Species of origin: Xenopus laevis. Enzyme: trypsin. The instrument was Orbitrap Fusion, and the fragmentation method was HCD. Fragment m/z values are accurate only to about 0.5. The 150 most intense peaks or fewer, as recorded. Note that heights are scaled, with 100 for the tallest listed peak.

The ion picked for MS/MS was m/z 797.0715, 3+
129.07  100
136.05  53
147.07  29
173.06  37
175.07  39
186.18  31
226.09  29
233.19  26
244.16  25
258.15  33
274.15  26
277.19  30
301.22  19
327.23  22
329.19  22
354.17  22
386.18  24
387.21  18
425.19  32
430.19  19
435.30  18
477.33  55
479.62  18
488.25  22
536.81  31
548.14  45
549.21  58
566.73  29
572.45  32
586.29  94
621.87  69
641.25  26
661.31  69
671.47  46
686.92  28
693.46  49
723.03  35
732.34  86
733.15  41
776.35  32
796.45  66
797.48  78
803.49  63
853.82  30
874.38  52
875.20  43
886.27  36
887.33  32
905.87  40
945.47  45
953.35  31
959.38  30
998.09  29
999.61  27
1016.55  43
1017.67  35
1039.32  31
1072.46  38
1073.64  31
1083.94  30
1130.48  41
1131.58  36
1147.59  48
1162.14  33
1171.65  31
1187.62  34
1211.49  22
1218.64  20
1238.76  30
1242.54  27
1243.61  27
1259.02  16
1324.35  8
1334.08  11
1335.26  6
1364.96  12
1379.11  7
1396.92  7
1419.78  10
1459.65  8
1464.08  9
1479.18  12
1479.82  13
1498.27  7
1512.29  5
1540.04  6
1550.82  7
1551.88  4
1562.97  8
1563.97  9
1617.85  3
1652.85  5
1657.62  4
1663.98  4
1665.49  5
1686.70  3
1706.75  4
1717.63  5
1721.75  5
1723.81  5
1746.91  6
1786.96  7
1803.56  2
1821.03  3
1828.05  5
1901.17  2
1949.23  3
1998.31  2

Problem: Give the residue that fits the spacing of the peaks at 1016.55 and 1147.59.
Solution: For a gap of 131.04, the match is methionine (M), with residue mass 131.04.

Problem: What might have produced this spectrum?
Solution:
  KAENDLSEANVAMAAAAALASAATK (0.99)

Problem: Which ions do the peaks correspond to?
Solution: y1 (147.07); y5 (477.33); y6 (548.14); y7 (661.31); y8 (732.34); y9 (803.49); y10 (874.38); y11 (945.47); y12 (1016.55); y13 (1147.59); y14 (1218.64); b3 (329.19); b6 (671.47); b9^2+ (479.62); b10 (1072.46); b10^2+ (536.81); b11 (1171.65); b11^2+ (586.29); b12 (1242.54); b12^2+ (621.87); b14^2+ (723.03); b17 (1657.62); y1-H2O (129.07); y12-NH3 (999.61); b4-H2O (425.19); a3 or y3-H2O (301.22); y8 M+1 (733.15); y12 M+1 (1017.67); b10 M+1 (1073.64); b12 M+1 (1243.61)

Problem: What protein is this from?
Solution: SWI/SNF related, matrix associated, actin dependent regulator of chromatin, subfamily c, member 1 L homeolog (smarcc1.L, Q7ZY22), residues 954 to 978 (other genes whose proteins hold it: 1).

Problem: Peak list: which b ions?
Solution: b3, b6, b9, b10, b11, b12, b14 and b17.

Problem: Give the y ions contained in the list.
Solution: y1, y5, y6, y7, y8, y9, y10, y11, y12, y13 and y14.